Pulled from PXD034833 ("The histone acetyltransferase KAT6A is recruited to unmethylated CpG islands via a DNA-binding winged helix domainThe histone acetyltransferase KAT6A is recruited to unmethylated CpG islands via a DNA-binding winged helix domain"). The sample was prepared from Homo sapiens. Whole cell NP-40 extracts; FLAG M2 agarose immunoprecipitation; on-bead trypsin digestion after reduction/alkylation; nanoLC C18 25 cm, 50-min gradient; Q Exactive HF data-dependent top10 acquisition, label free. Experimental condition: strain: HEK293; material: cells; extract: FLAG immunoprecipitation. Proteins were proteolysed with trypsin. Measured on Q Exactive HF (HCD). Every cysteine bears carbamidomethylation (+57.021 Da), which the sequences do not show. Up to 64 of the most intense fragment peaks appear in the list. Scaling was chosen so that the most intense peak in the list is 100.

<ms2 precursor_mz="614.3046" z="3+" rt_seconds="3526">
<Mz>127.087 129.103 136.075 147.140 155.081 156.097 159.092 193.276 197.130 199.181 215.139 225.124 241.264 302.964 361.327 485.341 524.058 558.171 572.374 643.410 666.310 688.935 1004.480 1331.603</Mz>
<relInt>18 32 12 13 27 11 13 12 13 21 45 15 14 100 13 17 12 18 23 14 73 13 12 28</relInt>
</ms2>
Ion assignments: y4 at 485.341, y5 +S at 572.374, y6 +A at 643.410, y12 at 1331.603, y12++ at 666.310, y1-H2O at 129.103, b2-H2O at 225.124, a2 at 215.139
Best candidate: ELGPLPDDDDMASPKLK
Match confidence: probable
Lower-ranked matches: none
Mass error: -0.2 ppm | Share of listed intensity explained: 43% | Cleavages seen: 4 of 16 | From protein: Protein polybromo-1 (PBRM1, Q86U86) | Taxon: Homo sapiens | Neutral mass: 1839.892 Da | Residues whose order the peaks leave open: E1-L5, P6-M11, P14-K17